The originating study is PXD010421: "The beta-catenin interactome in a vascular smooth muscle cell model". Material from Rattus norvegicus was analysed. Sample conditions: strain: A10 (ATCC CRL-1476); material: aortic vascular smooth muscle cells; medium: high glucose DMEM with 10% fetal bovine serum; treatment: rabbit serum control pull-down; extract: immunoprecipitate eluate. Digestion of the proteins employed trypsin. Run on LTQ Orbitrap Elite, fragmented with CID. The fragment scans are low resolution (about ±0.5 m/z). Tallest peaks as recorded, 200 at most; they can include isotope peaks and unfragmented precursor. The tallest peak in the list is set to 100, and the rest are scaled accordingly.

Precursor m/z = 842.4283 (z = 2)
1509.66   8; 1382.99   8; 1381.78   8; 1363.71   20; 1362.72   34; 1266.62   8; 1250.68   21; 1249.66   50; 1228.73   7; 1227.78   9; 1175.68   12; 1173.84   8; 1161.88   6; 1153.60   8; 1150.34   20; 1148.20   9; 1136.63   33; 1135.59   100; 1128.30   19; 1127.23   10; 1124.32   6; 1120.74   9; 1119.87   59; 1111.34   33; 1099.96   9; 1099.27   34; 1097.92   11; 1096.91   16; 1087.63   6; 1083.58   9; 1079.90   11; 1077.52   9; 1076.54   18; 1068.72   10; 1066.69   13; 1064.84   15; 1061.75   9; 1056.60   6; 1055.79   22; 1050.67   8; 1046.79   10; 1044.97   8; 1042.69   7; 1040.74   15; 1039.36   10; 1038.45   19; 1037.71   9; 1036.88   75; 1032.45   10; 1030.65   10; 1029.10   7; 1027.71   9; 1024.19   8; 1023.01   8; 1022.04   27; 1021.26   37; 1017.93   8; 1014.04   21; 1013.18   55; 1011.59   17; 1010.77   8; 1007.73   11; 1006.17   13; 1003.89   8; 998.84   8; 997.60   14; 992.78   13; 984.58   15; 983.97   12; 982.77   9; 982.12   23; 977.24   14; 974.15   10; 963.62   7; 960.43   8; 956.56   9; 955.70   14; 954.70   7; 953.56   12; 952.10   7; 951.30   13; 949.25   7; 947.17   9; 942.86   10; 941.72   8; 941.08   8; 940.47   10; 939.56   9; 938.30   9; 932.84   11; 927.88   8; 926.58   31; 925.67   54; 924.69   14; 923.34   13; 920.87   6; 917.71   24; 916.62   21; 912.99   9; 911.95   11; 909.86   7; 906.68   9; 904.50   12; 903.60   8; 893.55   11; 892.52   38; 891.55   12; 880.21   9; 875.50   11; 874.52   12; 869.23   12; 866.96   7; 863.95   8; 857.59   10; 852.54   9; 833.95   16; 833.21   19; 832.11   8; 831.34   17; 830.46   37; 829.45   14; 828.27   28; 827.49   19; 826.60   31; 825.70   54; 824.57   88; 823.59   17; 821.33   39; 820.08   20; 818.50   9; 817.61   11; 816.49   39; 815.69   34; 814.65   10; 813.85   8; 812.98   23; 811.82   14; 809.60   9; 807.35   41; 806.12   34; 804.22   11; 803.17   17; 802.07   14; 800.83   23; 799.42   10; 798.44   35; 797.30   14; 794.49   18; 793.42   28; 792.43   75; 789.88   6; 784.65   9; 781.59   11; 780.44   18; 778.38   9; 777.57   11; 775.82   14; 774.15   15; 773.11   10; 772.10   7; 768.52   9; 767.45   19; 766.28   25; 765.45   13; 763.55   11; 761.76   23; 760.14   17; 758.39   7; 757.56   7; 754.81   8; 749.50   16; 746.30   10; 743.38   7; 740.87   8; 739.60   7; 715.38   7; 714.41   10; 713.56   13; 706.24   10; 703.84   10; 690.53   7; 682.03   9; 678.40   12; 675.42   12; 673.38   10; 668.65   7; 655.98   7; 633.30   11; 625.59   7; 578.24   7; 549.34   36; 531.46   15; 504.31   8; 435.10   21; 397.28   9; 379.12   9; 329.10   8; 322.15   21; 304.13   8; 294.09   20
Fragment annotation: 678.40 -> y5, 792.43 -> y6, 891.55 -> y7, 1135.59 -> y9, 1249.66 -> y10, 1362.72 -> y11, 322.15 -> b2, 549.34 -> b4, 892.52 -> b7, 1153.60 -> b9, 1266.62 -> b10, 1381.78 -> b11, 1509.66 -> b12, 304.13 -> b2-H2O, 294.09 -> a2, 893.55 -> b7 iso1, 1136.63 -> y9 iso1, 1250.68 -> y10 iso1
Best candidate: [Carbamidomethyl]-TYINPFVNFLDQR (prob. 0.80); or anything else (prob. 0.20)